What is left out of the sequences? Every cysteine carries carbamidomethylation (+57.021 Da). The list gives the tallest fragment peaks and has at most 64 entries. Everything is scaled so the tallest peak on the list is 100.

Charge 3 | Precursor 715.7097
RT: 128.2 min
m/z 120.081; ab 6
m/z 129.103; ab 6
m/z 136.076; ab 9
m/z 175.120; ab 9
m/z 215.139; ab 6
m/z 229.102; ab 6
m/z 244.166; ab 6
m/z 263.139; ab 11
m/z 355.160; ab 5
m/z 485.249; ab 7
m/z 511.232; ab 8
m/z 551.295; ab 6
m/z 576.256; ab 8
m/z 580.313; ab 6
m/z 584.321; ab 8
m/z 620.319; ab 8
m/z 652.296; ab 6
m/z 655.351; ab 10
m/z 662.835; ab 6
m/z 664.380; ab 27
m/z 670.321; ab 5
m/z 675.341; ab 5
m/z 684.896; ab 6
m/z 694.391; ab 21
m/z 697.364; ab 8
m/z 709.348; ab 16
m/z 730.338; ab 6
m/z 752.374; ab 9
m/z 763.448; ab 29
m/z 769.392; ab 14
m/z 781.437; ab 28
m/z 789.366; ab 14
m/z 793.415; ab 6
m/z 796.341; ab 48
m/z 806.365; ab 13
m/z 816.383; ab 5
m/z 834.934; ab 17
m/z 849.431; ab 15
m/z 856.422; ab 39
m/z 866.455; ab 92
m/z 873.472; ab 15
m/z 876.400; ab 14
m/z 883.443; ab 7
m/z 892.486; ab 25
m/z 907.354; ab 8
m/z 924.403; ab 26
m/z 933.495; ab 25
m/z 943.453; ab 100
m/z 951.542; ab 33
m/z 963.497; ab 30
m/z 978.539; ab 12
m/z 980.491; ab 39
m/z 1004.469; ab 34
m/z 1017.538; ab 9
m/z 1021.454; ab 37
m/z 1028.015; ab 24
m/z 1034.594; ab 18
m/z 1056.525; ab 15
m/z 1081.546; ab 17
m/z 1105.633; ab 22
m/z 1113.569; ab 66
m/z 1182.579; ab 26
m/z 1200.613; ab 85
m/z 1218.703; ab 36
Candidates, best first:
1. LHGATLAVEATTNPNAVFYR [99%]
Modified residues: none | Protein's organism: Toxoplasma gondii | Precursor neutral mass: 2144.107 Da | Order not fixed by the main ion series: L1-A7, F18-Y19
Identified fragments:
m/z 120.081; ab 6; annotation immonium F
m/z 129.103; ab 6; annotation none
m/z 136.076; ab 9; annotation immonium Y
m/z 175.120; ab 9; annotation y1
m/z 215.139; ab 6; annotation none
m/z 229.102; ab 6; annotation none
m/z 244.166; ab 6; annotation none
m/z 263.139; ab 11; annotation none
m/z 355.160; ab 5; annotation none
m/z 485.249; ab 7; annotation y3
m/z 511.232; ab 8; annotation none
m/z 551.295; ab 6; annotation none
m/z 576.256; ab 8; annotation none
m/z 580.313; ab 6; annotation none
m/z 584.321; ab 8; annotation y4
m/z 620.319; ab 8; annotation none
m/z 652.296; ab 6; annotation none
m/z 655.351; ab 10; annotation y5
m/z 662.835; ab 6; annotation none
m/z 664.380; ab 27; annotation b7
m/z 670.321; ab 5; annotation none
m/z 675.341; ab 5; annotation none
m/z 684.896; ab 6; annotation none
m/z 694.391; ab 21; annotation none
m/z 697.364; ab 8; annotation none
m/z 709.348; ab 16; annotation none
m/z 730.338; ab 6; annotation none
m/z 752.374; ab 9; annotation y6-NH3
m/z 763.448; ab 29; annotation b8
m/z 769.392; ab 14; annotation y6
m/z 781.437; ab 28; annotation none
m/z 789.366; ab 14; annotation none
m/z 793.415; ab 6; annotation none
m/z 796.341; ab 48; annotation none
m/z 806.365; ab 13; annotation none
m/z 816.383; ab 5; annotation none
m/z 834.934; ab 17; annotation none
m/z 849.431; ab 15; annotation y7-NH3
m/z 856.422; ab 39; annotation none
m/z 866.455; ab 92; annotation y7
m/z 873.472; ab 15; annotation none
m/z 876.400; ab 14; annotation none
m/z 883.443; ab 7; annotation none
m/z 892.486; ab 25; annotation b9
m/z 907.354; ab 8; annotation none
m/z 924.403; ab 26; annotation none
m/z 933.495; ab 25; annotation none
m/z 943.453; ab 100; annotation none
m/z 951.542; ab 33; annotation none
m/z 963.497; ab 30; annotation none
m/z 978.539; ab 12; annotation none
m/z 980.491; ab 39; annotation y8
m/z 1004.469; ab 34; annotation none
m/z 1017.538; ab 9; annotation none
m/z 1021.454; ab 37; annotation none
m/z 1028.015; ab 24; annotation none
m/z 1034.594; ab 18; annotation none
m/z 1056.525; ab 15; annotation none
m/z 1081.546; ab 17; annotation y9
m/z 1105.633; ab 22; annotation none
m/z 1113.569; ab 66; annotation none
m/z 1182.579; ab 26; annotation y10
m/z 1200.613; ab 85; annotation none
m/z 1218.703; ab 36; annotation none

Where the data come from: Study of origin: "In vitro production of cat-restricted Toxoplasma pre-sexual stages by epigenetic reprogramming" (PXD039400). Species listed for the study: Homo sapiens and Toxoplasma gondii RH. Experimental condition: strain: RH AP2XII-1 mAID / AP2XI-2 mAID; material: infected human foreskin fibroblast cells; genotype: AP2XII-1 and AP2XI-2 conditional double knockdown (auxin-inducible degron); treatment: indole-3-acetic acid (AP2 depletion); time: 48 h; medium: DMEM with 10% fetal bovine serum. For digestion, trypsin was used. The mass spectrometer used for acquisition was Q Exactive HF.